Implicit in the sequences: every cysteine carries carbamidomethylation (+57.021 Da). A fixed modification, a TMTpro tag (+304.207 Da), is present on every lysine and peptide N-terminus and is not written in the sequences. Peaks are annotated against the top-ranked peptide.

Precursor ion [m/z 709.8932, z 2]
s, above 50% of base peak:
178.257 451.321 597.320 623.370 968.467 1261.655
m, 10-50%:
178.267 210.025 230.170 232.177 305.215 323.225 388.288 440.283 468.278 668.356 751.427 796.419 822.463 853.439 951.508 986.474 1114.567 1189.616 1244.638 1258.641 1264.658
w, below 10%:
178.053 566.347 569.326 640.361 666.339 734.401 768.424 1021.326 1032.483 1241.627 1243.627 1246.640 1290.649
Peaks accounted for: 451.321 y(1); 566.347 y(2); 623.370 y(3); 751.427 y(4); 822.463 y(5); 951.508 y(6); 468.278 b(1); 597.320 b(2); 668.356 b(3); 796.419 b(4); 853.439 b(5); 968.467 b(6); 734.401 y(4)-NH3; 440.283 a(1); 569.326 a(2); 640.361 a(3); 768.424 a(4); 305.215 intact tag
Sequences that fit:
#1 YEAQGDK | 99%
Elemental formula: C50[13C]14H101N11[15N]4O20; Calculated monoisotopic mass: 1417.7698 Da; Mass error: +1.4 ppm; Intensity explained: 51%; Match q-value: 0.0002; Source protein: Vacuolar protein sorting-associated protein 4B (Vps4b, P46467); Position in protein: 47-53

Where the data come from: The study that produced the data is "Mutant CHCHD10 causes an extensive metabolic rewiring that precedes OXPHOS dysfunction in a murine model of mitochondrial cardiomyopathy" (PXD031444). The sample analysed here came from Mus musculus. Proteolytic enzyme: trypsin. The mass spectrometer used was Orbitrap Fusion Lumos, with HCD as the fragmentation method.